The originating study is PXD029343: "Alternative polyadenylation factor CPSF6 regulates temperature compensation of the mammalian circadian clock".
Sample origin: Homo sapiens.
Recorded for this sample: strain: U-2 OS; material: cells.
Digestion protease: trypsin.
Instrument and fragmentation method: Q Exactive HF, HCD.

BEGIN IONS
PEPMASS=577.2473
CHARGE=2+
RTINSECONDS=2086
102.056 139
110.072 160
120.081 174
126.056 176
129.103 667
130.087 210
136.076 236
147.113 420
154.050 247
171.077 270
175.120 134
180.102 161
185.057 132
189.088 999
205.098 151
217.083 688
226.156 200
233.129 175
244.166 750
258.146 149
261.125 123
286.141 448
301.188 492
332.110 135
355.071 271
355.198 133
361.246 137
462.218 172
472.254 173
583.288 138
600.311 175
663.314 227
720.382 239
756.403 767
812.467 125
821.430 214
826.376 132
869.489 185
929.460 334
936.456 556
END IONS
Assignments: 147.113 (y1), 663.314 (y5), 826.376 (y6), 462.218 (y7^2), 129.103 (y1-H2O), 130.087 (y1-NH3), 102.056 (E immonium), 136.076 (Y immonium)
Proposed sequence: DDPYWSENK (fairly confident)
Elemental formula: C51H68N12O19 | Calculated mass: 1152.4724 Da | Error: +6.7 ppm | Explained intensity: 19% | Backbone bonds with an ion: 4 of 8 | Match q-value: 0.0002 | From protein: SAFB-like transcription modulator (SLTM, Q9NWH9) | Measured neutral mass: 1152.480 Da